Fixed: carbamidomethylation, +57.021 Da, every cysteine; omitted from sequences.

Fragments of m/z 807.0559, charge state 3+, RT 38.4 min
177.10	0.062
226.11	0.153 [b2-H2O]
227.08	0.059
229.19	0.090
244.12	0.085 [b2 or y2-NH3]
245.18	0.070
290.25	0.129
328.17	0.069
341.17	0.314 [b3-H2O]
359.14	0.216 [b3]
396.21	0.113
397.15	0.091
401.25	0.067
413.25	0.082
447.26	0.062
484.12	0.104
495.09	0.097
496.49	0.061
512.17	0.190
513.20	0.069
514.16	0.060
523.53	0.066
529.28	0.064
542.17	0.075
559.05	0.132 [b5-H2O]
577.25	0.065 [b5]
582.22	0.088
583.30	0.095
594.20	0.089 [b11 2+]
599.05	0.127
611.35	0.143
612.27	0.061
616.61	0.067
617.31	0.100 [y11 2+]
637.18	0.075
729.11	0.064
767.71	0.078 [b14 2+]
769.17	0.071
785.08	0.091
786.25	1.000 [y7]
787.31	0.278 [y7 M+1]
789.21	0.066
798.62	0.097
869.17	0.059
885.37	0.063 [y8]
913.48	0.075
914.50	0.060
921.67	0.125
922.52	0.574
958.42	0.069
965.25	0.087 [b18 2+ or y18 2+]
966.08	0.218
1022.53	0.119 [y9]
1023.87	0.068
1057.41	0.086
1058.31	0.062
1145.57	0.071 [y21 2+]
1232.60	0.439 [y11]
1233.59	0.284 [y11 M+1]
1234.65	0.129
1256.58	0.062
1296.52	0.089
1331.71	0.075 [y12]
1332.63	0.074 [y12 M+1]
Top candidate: ENDMSPSNNVVPIHVPPTTENK, 99%
Chemical formula: C102H163N29O37S | Protein match: Ras-related protein Rab-11A (RAB11A, P62491) | Position in protein: 186-207 | Species: Homo sapiens

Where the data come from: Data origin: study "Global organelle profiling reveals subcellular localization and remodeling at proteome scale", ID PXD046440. The study's record names Homo sapiens and Human coronavirus OC43. Proteins were subjected to digestion with trypsin. These are HCD spectra acquired on Orbitrap Fusion Lumos. Fragment m/z values are accurate only to about 0.5.